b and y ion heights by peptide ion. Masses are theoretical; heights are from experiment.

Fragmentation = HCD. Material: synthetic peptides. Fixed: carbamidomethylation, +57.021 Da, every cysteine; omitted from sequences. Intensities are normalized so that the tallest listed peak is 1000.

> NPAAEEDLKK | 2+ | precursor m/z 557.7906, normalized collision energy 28
147.113/317 [y1] 212.103/260 [b2]
283.140/228 [b3] 388.292/128 [y3]
452.243/191 [y8(2+)] 500.769/1000 [y9(2+)]
761.404/200 [y6] 832.441/393 [y7]
903.478/270 [y8]

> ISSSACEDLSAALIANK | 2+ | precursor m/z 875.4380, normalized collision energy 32
147.113/215 [y1] 201.123/318 [b2]
261.156/468 [y2] 288.155/15 [b3]
332.193/1000 [y3] 375.187/25 [b4]
445.277/659 [y4] 446.225/58 [b5]
558.361/348 [y5] 629.398/392 [y6]
652.829/85 [y12(2+)] 700.435/318 [y7]
787.467/804 [y8] 850.325/145 [b8]
900.551/362 [y9] 963.409/19 [b9]
1015.578/527 [y10] 1144.621/549 [y11]
1192.515/66 [b12] 1304.651/701 [y12]
1375.689/294 [y13] 1462.721/119 [y14]
1549.753/88 [y15] 1636.785/28 [y16]

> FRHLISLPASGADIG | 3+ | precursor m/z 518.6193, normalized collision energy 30
189.123/301 [y2] 304.177/73 [b2]
377.722/116 [b6(2+)] 434.264/306 [b7(2+)]
441.236/36 [b3] 482.790/167 [b8(2+)]
518.309/550 [b9(2+)] 554.320/143 [b4]
561.825/172 [b10(2+)] 590.335/346 [b11(2+)]
625.854/157 [b12(2+)] 667.404/313 [b5]
683.367/791 [b13(2+)] 754.436/181 [b6]
867.520/1000 [b7] 1035.610/162 [b9]

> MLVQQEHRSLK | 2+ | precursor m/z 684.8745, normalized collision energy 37
147.113/612 [y1] 245.132/1000 [b2]
344.200/263 [b3] 503.330/182 [y4]
562.812/312 [y9(2+)] 640.389/489 [y5]
897.490/604 [y7] 1025.549/514 [y8]
1124.617/391 [y9]

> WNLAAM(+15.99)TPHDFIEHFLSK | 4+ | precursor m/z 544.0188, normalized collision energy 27
147.113/52 [y1] 234.145/91 [y2]
301.130/516 [b2] 316.182/75 [y5(2+)]
347.229/63 [y3] 380.703/17 [y6(2+)]
414.214/96 [b3] 424.884/16 [y10(3+)]
437.245/14 [y7(2+)] 457.235/58 [y11(3+)]
485.251/48 [b4] 490.917/18 [y12(3+)]
494.297/141 [y4] 510.779/48 [y8(2+)]
539.929/160 [y13(3+)] 563.608/433 [y14(3+)]
568.293/21 [y9(2+)] 587.287/781 [y15(3+)]
624.982/485 [y16(3+)] 631.356/87 [y5]
636.822/200 [y10(2+)] 662.996/52 [y17(3+)]
676.321/62 [b17(3+)] 685.349/451 [y11(2+)]
707.335/18 [b12(2+)] 735.872/271 [y12(2+)]
760.399/104 [y6] 771.856/33 [b13(2+)]
809.390/367 [y13(2+)] 844.909/870 [y14(2+)]
873.483/34 [y7] 880.427/1000 [y15(2+)]
1020.551/51 [y8] 1135.578/38 [y9]
1369.690/19 [y11]

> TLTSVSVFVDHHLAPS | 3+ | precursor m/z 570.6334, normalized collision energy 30
106.050/26 [y1] 203.103/1000 [y2]
215.139/333 [b2] 274.140/131 [y3]
316.187/47 [b3] 403.219/8 [b4]
502.287/8 [b5] 511.756/21 [y9(2+)]
524.283/23 [y5] 561.291/22 [y10(2+)]
589.319/9 [b6] 593.809/7 [b11(2+)]
604.807/45 [y11(2+)] 654.341/40 [y12(2+)]
661.342/43 [y6] 662.338/19 [b12(2+)]
688.388/7 [b7] 697.857/45 [y13(2+)]
718.880/9 [b13(2+)] 748.381/132 [y14(2+)]
754.399/14 [b14(2+)] 776.369/54 [y7]
875.437/43 [y8] 1022.505/90 [y9]
1121.574/34 [y10] 1208.606/51 [y11]

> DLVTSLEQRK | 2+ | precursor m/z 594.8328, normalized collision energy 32
147.113/1000 [y1] 229.118/952 [b2]
328.187/167 [b3] 431.243/212 [y7(2+)]
480.777/347 [y8(2+)] 560.315/163 [y4]
673.399/175 [y5] 760.431/483 [y6]
861.479/865 [y7] 960.547/215 [y8]

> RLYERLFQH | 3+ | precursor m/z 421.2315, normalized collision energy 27
156.077/450 [y1] 270.192/15 [b2]
284.135/10 [y2] 350.698/31 [y5(2+)]
359.703/79 [b5(2+)] 431.204/25 [y3]
433.256/35 [b3] 489.780/176 [b7(2+)]
496.751/13 [y7(2+)] 544.288/20 [y4]
553.293/15 [y8(2+)] 553.809/1000 [b8(2+)]
562.298/44 [b4] 978.552/4 [b7]
992.495/10 [y7]

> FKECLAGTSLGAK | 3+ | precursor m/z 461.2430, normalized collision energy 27
147.113/85 [y1] 218.150/36 [y2]
275.171/161 [y3] 276.171/86 [b2]
283.126/48 [b4(2+)] 288.671/31 [y6(2+)]
339.668/54 [b5(2+)] 375.186/32 [b6(2+)]
388.255/99 [y4] 405.213/26 [b3]
475.287/256 [y5] 565.244/262 [b4]
576.335/159 [y6] 617.827/87 [y12(2+)]
633.357/1000 [y7] 678.328/197 [b5]
704.394/403 [y8] 749.365/38 [b6]
806.387/22 [b7] 817.478/17 [y9]